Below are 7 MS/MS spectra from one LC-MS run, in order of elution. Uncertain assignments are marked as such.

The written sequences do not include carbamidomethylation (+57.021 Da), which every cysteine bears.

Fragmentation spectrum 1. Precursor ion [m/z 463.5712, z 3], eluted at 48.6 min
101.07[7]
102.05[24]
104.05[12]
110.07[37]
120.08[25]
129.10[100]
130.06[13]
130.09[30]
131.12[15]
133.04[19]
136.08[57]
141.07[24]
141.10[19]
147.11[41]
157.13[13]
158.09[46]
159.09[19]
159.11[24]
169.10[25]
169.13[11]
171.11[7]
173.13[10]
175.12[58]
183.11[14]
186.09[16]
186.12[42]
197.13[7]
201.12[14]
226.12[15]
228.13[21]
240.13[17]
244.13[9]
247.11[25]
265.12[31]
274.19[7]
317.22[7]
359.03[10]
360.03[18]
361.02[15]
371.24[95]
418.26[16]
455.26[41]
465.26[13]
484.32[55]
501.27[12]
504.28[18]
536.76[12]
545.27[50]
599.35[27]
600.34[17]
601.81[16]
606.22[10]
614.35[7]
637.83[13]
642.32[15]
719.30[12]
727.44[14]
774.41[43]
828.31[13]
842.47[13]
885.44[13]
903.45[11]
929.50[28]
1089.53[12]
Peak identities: 133.04 imm. C(cam); 158.09 a2; 175.12 y1; 186.09 b2; 186.12 y3^2; 274.19 y2; 371.24 y3; 465.26 y8^2; 484.32 y4; 536.76 y9-NH3^2; 545.27 y9^2; 599.35 y5; 601.81 y10^2; 727.44 y6; 842.47 y7; 929.50 y8; 1089.53 y9
Peptide: NALCSDKDLPVR picked at isotope +1, 99%
Modified residues: only the fixed ones; Cleavages seen: 10 of 11; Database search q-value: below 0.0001; From protein: IPO7 (MEDL_3039, A0A8S3PUA7); Observed mass: 1387.692 Da (M+1 peak); Stretches of unproven order: N1-A2

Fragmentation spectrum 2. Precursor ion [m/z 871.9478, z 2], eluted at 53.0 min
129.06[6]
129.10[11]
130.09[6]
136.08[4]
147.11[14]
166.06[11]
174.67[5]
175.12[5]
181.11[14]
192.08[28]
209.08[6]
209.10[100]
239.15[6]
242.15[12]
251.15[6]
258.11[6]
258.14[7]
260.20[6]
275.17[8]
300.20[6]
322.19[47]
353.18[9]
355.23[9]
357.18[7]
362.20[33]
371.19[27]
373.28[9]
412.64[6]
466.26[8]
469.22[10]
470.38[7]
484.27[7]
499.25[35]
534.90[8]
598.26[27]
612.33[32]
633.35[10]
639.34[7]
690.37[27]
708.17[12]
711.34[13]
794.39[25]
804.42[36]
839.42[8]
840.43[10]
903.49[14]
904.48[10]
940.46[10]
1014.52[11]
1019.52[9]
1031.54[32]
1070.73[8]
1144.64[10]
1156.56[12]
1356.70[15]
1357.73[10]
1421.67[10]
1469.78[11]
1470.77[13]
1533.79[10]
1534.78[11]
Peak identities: 129.10 y1-H2O; 130.09 y1-NH3; 147.11 y1; 181.11 a2; 209.10 b2; 242.15 internal-IQ; 251.15 internal-HI; 258.14 y2-NH3; 275.17 y2; 322.19 b3; 353.18 internal-EIQ-H2O; 362.20 y3; 371.19 internal-EIQ; 469.22 b4; 598.26 b5; 633.35 y6; 690.37 y7; 711.34 b6; 804.42 y8; 839.42 b7; 840.43 b7 13C; 903.49 y9; 1014.52 y10-NH3; 1031.54 y10; 1144.64 y11; 1356.70 y13-CH4SO; 1469.78 y14-CH4SO; 1533.79 y14; 1534.78 y14 13C
Peptide: AHIM[+15.9949]EIQVNGGTISQK picked at isotope +1, 99%
Modified residues: oxidation on M4; Cleavages seen: 12 of 15; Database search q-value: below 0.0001; Observed mass: 1741.881 Da (M+1 peak); Stretches of unproven order: A1-H2, G11-I13

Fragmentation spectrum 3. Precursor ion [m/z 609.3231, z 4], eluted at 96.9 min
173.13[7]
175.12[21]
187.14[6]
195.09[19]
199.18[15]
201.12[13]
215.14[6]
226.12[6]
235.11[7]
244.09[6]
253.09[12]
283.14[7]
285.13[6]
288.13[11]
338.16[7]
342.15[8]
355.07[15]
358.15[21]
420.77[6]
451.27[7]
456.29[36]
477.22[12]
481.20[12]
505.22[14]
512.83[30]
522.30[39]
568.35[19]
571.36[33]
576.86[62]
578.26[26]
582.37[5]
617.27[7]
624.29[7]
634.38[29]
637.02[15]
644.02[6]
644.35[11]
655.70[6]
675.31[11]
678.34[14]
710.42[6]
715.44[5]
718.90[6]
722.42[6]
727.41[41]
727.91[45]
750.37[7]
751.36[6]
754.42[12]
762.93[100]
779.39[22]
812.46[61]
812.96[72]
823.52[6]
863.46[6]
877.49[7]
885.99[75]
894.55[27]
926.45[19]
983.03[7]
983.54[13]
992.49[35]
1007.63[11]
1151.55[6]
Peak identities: 175.12 y1; 195.09 internal-GH; 244.09 internal-DQ; 285.13 internal-HF; 288.13 b3-H2O; 342.15 internal-GHF; 358.15 internal-YGH; 420.77 y7^2; 456.29 y8^2; 505.22 internal-FYGH; 512.83 y9^2; 568.35 y10-NH3^2; 571.36 y5; 576.86 y10^2; 634.38 y11^2; 655.70 y18^3; 727.41 y13^2; 727.91 y13^2 13C; 754.42 y14-NH3^2; 762.93 y14^2; 812.46 y15^2; 812.96 y15^2 13C; 877.49 y16-NH3^2; 885.99 y16^2; 894.55 y8-NH3; 983.03 y18^2; 1007.63 y9-NH3
Peptide: GTFYGHFVAGEDQIAIRPLVSR picked at isotope +1, 99%
Modified residues: none; Cleavages seen: 12 of 21; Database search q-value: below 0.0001; From protein: Proline dehydrogenase (MEDL_43624, A0A8S3TM52); Observed mass: 2433.263 Da (M+1 peak); Stretches of unproven order: G1-Y4, G5-H6, G10-E11, I16-R17, P18-S21

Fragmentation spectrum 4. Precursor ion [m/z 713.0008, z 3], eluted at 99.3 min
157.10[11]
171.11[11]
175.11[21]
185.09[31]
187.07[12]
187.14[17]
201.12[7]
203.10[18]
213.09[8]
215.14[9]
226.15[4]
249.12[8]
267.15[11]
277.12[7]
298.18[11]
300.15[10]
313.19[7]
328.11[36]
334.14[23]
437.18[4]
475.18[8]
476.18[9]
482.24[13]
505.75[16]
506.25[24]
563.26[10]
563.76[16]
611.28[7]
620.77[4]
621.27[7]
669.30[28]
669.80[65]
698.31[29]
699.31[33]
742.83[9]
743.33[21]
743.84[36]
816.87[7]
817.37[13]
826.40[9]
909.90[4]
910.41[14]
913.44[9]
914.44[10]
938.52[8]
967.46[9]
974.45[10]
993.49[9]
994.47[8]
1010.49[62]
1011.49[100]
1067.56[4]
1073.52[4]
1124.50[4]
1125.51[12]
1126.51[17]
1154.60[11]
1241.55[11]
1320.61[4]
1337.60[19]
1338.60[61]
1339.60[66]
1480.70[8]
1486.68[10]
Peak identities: none
Peptide: no confident match
Observed mass: 2135.981 Da

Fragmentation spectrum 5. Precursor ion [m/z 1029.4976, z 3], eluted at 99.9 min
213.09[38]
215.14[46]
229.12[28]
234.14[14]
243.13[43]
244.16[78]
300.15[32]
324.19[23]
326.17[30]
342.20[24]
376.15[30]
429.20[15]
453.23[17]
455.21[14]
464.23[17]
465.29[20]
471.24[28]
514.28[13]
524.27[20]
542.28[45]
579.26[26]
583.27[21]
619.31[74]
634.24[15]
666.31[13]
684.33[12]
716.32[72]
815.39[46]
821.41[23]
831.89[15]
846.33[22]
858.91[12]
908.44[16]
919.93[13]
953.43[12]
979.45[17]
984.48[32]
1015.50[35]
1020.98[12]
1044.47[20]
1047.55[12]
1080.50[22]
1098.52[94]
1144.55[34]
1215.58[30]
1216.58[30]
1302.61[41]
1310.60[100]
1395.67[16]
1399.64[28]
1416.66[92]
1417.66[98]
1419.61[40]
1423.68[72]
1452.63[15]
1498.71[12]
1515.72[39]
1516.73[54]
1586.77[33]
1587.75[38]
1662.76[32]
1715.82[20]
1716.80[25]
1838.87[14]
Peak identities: 215.14 b2; 244.16 y2; 326.17 internal-PDI; 376.15 internal-PYD; 455.21 internal-PIDE; 465.29 b4; 583.27 internal-PIDEQ; 619.31 y5; 634.24 internal-PSGDYN; 821.41 b8; 831.89 y14^2; 979.45 y8; 984.48 b9; 1080.50 y9; 1098.52 b10; 1310.60 b12; 1423.68 b13; 1452.63 y12; 1662.76 y14
Peptide: TLIHPSGDYNPDIPIDEQTSCLPYDPK picked at isotope +1, 90%
Modified residues: only the fixed ones; Cleavages seen: 12 of 26; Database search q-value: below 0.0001; From protein: receptor protein-tyrosine kinase (MEDL_3471, A0A8S3PYB7); Observed mass: 3085.471 Da (M+1 peak); Stretches of unproven order: T1-L2, I3-H4, P5-D8, P11-D12, P14-I15, D16-Q18, S20-L22, P23-D25, P26-K27

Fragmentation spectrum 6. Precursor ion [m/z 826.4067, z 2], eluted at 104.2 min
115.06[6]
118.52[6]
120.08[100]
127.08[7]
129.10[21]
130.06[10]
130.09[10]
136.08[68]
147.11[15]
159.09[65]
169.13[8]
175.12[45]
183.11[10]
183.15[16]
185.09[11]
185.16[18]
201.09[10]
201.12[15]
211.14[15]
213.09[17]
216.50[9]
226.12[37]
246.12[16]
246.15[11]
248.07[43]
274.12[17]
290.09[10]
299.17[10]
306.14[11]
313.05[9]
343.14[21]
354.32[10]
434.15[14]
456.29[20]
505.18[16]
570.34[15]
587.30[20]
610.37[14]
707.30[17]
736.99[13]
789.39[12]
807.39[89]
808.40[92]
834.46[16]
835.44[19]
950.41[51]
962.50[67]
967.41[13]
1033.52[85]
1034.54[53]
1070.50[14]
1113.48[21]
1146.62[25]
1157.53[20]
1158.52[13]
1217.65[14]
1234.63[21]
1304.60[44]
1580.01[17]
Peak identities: 136.08 imm. Y; 159.09 imm. W; 175.12 y1; 246.15 y2; 248.07 b2; 434.15 b3; 456.29 y4; 505.18 b4; 570.34 y5; 962.50 y8; 1146.62 y10; 1217.65 y11
Peptide: SCWALAQTYNPLAR picked at isotope +1, 99%
Modified residues: only the fixed ones; Cleavages seen: 8 of 13; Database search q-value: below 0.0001; From protein: non-specific serine/threonine protein kinase (MEDL_48758, A0A8S3TXY1); Observed mass: 1650.799 Da (M+1 peak); Stretches of unproven order: S1-C2, L5-A6, Q7-Y9, P11-L12

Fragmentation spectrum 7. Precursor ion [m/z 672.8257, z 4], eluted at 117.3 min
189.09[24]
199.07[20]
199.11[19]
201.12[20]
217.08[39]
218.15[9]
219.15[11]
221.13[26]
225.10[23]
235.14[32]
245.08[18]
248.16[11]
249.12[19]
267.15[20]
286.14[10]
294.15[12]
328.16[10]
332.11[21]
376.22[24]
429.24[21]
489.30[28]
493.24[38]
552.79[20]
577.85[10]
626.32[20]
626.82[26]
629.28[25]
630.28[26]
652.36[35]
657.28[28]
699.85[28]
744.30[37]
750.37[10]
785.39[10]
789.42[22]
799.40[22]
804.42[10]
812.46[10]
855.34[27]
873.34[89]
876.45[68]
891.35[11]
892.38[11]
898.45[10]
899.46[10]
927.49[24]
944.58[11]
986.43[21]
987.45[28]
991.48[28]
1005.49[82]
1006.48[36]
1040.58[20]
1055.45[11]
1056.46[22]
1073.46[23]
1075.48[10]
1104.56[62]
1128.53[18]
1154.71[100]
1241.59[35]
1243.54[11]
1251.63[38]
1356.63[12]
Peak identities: 189.09 internal-SE-CO; 199.07 internal-SE-H2O; 199.11 internal-PT; 201.12 internal-IS; 217.08 internal-SE; 221.13 internal-TF-CO; 225.10 internal-HS; 248.16 y2; 249.12 internal-TF; 286.14 internal-SPT; 376.22 y4; 489.30 y5; 493.24 internal-PTFF; 552.79 y10^2; 626.32 y11^2; 626.82 y11^2 13C; 652.36 y6; 657.28 b5-H2O; 699.85 y12^2; 744.30 b6-H2O; 750.37 y13^2; 789.42 y7; 873.34 b7-H2O; 876.45 y8; 891.35 b7; 986.43 b8-H2O; 1005.49 y9; 1073.46 b9-H2O; 1104.56 y10; 1251.63 y11
Peptide: ENFFHSEISPTFFVESHYIGATK picked at isotope +1, 99%
Modified residues: none; Cleavages seen: 12 of 22; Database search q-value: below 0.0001; From protein: Vitellogenin (MEDL_8662, A0A8S3QDI8); Observed mass: 2687.274 Da (M+1 peak); Stretches of unproven order: E1-E7, I8-P10, G20-A21, T22-K23

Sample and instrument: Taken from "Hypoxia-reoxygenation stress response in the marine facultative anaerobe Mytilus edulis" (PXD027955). The sample originates from Mytilus edulis. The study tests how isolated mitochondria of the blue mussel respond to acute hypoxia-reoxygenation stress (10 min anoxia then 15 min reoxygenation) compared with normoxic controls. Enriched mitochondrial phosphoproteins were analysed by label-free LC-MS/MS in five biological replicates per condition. Sample details: material: digestive gland mitochondria; extract: phosphoprotein enrichment; treatment: hypoxia-reoxygenation (10 min anoxia, 15 min reoxygenation). Proteins were subjected to digestion with trypsin. Instrument = Q Exactive.